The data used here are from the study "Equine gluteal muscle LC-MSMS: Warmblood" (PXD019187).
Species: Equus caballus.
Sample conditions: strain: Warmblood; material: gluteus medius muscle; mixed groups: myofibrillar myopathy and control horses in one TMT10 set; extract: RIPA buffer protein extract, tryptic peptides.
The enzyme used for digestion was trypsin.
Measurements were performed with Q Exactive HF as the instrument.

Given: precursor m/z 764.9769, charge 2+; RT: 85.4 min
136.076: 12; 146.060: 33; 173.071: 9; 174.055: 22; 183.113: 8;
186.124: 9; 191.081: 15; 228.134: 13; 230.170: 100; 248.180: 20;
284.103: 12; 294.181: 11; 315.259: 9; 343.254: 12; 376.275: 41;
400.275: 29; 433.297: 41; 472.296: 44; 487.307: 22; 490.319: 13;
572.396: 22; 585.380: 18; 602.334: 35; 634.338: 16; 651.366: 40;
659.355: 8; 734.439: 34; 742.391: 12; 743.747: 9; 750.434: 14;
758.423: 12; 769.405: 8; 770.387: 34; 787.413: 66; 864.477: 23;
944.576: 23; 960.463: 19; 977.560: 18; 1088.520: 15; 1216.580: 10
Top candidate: (tmt)-IEIPLPFGGK(tmt) (prob. 99%)
Monoisotopic mass: 1527.9430 Da
Error: -2.5 ppm
Backbone bonds with an ion: 7 of 9
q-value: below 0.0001
Source protein: Apolipoprotein B (APOB, A0A3Q2HRX3)
Location: 1291-1300
Species: Equus caballus
Neutral mass: 1527.939 Da
Residues whose order the peaks leave open: P4-L5, P6-F7
Explained peaks: 230.170 intact tag | 315.259 a1 | 343.254 b1 | 376.275 y1 | 433.297 y2 | 472.296 b2 | 490.319 y3 | 585.380 b3 | 734.439 y5 | 944.576 y7